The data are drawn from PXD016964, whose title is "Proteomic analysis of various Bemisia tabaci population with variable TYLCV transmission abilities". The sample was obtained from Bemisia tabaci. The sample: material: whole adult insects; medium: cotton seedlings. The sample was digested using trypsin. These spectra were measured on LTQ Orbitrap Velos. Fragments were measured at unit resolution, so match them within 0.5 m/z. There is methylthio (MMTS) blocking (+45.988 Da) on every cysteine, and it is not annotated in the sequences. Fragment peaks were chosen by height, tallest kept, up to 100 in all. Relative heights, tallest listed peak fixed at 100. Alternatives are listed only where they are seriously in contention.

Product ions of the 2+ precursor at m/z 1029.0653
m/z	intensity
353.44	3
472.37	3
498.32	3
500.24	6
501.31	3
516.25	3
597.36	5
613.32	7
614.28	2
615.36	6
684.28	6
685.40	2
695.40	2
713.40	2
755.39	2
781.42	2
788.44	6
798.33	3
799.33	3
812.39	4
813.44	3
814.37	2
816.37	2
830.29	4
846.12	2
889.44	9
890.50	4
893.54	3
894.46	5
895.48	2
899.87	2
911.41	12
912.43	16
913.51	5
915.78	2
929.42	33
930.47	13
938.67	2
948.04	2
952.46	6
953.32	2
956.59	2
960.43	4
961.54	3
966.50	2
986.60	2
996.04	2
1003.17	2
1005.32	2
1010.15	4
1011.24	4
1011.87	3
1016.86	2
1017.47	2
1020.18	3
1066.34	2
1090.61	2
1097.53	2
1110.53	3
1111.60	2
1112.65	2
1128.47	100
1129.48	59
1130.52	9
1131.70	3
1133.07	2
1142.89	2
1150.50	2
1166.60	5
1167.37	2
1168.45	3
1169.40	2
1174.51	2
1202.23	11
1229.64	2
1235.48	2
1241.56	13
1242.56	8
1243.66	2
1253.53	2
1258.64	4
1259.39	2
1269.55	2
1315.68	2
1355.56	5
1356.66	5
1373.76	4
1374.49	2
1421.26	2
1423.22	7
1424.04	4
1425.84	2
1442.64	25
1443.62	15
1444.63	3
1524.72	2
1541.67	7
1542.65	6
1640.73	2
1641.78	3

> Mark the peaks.
y7 at 889.44; y8 at 960.43; y10 at 1128.47; y11 at 1241.56; y12 at 1355.56; y13 at 1442.64; y14 at 1541.67; y15 at 1640.73; b6 at 615.36; b8 at 816.37; b9 at 929.42; b12 at 1168.45; y10-H2O at 1110.53; y14-NH3 at 1524.72; b5-H2O at 498.32; b6-H2O at 597.36; b7-H2O at 684.28; b8-H2O at 798.33; b8-NH3 at 799.33; b9-H2O at 911.41; b9-NH3 at 912.43; b7-H2O M+1 at 685.40; y7 M+1 at 890.50; b9-NH3 M+1 at 913.51; b9 M+1 at 930.47; y10 M+1 at 1129.48; b12 M+1 at 1169.40; y11 M+1 at 1242.56; y13 M+1 at 1443.62; y14 M+1 at 1542.65; y15 M+1 at 1641.78

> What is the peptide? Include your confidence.
TDTVVVSNLPAATTWQLLK (99%)

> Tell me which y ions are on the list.
y7, y8, y10, y11, y12, y13, y14 and y15.

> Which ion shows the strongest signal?
Ion y10 is the peak at m/z 1128.47: the last 10 residues (PAATTWQLLK), charge 1+.

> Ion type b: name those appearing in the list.
b6, b8, b9 and b12.